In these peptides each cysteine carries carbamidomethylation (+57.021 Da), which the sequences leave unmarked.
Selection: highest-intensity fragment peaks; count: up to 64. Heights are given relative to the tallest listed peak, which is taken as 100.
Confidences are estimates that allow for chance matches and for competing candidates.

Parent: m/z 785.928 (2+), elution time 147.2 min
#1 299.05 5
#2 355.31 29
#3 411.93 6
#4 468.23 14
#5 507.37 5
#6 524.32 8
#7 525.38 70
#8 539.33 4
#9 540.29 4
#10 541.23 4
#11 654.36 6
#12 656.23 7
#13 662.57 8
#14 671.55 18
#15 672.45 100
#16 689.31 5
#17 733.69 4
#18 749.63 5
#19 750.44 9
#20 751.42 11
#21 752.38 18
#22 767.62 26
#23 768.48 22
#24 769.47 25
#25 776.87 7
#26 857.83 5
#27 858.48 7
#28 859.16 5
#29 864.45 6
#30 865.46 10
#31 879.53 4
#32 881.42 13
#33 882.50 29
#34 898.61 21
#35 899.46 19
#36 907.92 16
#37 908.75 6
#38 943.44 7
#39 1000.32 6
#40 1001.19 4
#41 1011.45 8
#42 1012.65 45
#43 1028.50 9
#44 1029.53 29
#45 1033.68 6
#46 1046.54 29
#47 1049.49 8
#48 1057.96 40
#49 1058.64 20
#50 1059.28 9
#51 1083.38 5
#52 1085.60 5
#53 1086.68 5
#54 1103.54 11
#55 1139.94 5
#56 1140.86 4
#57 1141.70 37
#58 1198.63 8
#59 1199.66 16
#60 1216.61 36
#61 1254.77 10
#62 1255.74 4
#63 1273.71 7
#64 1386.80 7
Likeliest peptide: DNSLENLLFGLGIR[+10.0083]
Chance of being right: 99%
Also possible: nothing close
Formula: C63[13C]6H113N15[15N]4O22 | Monoisotopic mass: 1569.8390 Da | Matched intensity: 62% | Backbone bonds with an ion: 11 of 13 | Taxon: Staphylococcus aureus | Measured neutral mass: 1569.841 Da | Residues whose order the peaks leave open: D1-N2
Marked peaks:
299.05 b3-H2O
355.31 y3
468.23 y4
507.37 y5-H2O
525.38 y5
541.23 b5-H2O
654.36 y6-H2O
656.23 b6-NH3
671.55 y12++
672.45 y6
776.87 parent-H2O++
881.42 b8-H2O
882.50 b8-NH3
898.61 y8
1012.65 y9
1028.50 b9-H2O
1029.53 b9-NH3
1046.54 b9
1085.60 b10-H2O
1086.68 b10-NH3
1103.54 b10
1141.70 y10
1198.63 b11-H2O
1199.66 b11-NH3
1216.61 b11
1254.77 y11
1273.71 b12
1386.80 b13

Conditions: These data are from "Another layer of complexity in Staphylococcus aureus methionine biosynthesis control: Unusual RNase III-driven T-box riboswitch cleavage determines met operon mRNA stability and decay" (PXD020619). Species sampled: Staphylococcus aureus subsp. aureus str. Newman. The digesting enzyme was trypsin. Fragmented by CID. Fragments were measured at unit resolution, so match them within 0.5 m/z.